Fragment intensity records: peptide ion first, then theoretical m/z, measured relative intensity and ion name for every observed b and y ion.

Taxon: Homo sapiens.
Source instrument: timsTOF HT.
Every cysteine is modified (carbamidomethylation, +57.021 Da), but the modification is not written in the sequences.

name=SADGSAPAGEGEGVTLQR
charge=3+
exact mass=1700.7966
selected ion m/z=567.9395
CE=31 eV
# mass;int;ion
416.262;62;y3
489.194;16;b6
494.757;34;y9 2+
517.309;100;y4
607.312;37;y12 2+
616.378;26;y5
642.831;21;y13 2+
673.399;21;y6
686.347;74;y14 2+
714.305;21;b9
772.371;19;y16 2+
802.442;27;y7
859.463;28;y8
900.369;31;b11
1029.412;23;b12
1045.527;32;y10
1116.564;28;y11
1213.617;30;y12
//

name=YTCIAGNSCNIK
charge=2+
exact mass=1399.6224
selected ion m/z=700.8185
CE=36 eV
# mass;int;ion
425.149;100;b3
609.270;56;b5
735.345;68;y6
792.367;87;y7
863.404;71;y8
976.488;28;y9
//

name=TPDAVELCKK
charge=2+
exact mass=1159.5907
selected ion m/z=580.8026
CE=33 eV
# mass;int;ion
385.172;24;b4
548.323;53;y4
677.365;80;y5
726.367;35;b7
847.471;100;y7
962.498;71;y8
//

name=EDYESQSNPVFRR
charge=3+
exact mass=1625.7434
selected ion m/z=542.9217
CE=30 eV
# mass;int;ion
245.077;69;b2
337.708;59;y5 2+
438.246;31;y7 2+
478.288;43;y3
502.275;49;y8 2+
545.791;65;y9 2+
577.357;27;y4
610.313;100;y10 2+
691.844;35;y11 2+
749.358;23;y12 2+
//

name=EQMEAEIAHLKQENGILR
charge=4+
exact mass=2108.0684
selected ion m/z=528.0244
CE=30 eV
# mass;int;ion
535.819;74;y9 2+
572.352;57;y5
604.349;74;y10 2+
639.867;66;y11 2+
701.394;71;y6
796.449;100;y14 2+
957.548;23;y8
//

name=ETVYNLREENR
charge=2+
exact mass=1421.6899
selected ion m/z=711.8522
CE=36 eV
# mass;int;ion
289.162;69;y2
330.166;61;b3
418.204;29;y3
547.247;31;y4
703.348;64;y5
816.432;100;y6
1005.500;57;b8
1093.538;27;y8
1134.543;35;b9
//

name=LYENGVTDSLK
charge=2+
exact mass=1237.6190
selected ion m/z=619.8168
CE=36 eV
# mass;int;ion
277.155;100;b2
347.229;40;y3
462.256;53;y4
563.304;65;y5
662.372;50;y6
719.393;52;y7
833.436;100;y8
962.479;86;y9
1125.542;56;y10
//

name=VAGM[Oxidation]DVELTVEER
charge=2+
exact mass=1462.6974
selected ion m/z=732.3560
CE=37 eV
# mass;int;ion
228.134;100;b3
304.162;50;y2
433.204;36;y3
490.197;26;b5
532.273;35;y4
589.265;20;b6
633.320;17;y5
718.308;41;b7
746.404;88;y6
831.392;23;b8
875.447;39;y7
974.515;15;y8
1089.542;13;y9
1160.550;51;b11
1236.578;11;y10
1293.599;14;y11
1364.636;22;y12
//

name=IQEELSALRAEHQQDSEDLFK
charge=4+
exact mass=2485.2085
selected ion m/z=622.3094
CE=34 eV
# mass;int;ion
294.181;64;y2
326.171;35;y5 2+
371.193;26;b3
613.319;100;b5
623.789;59;y10 2+
651.335;32;y5
689.360;33;b12 2+
700.351;41;b6
738.367;44;y6
853.394;38;y7
858.421;49;y14 2+
937.456;40;y16 2+
981.452;25;y8
//

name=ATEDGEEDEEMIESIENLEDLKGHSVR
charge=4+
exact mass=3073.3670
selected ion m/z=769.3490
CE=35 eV
# mass;int;ion
603.226;22;b6
698.863;100;y12 2+
755.405;41;y13 2+
798.921;18;y14 2+
847.295;50;b8
863.442;28;y15 2+
919.984;14;y16 2+
1114.547;61;y19 2+
//

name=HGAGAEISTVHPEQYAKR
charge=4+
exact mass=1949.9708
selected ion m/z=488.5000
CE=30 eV
# mass;int;ion
323.146;62;b4
394.183;26;b5
446.238;83;y7 2+
523.226;100;b6
665.373;34;y5
891.468;37;y7
//

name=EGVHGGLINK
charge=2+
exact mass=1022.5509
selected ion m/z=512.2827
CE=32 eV
# mass;int;ion
261.156;100;y2
374.240;36;y3
423.199;66;b4
480.220;43;b5
487.324;56;y4
537.242;98;b6
544.345;17;y5
601.367;31;y6
650.326;21;b7
738.426;26;y7
763.410;69;b8
837.494;16;y8
877.453;43;b9
894.516;28;y9
//

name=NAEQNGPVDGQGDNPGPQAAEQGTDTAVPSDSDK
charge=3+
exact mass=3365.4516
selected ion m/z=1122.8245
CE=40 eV
# mass;int;ion
648.284;50;y6
747.352;53;y7
925.401;48;b9
985.951;46;y20 2+
1034.464;72;y10
1128.996;100;y23 2+
1135.511;61;y11
1320.591;78;y13
1396.572;60;b14
1462.642;71;y30 2+
//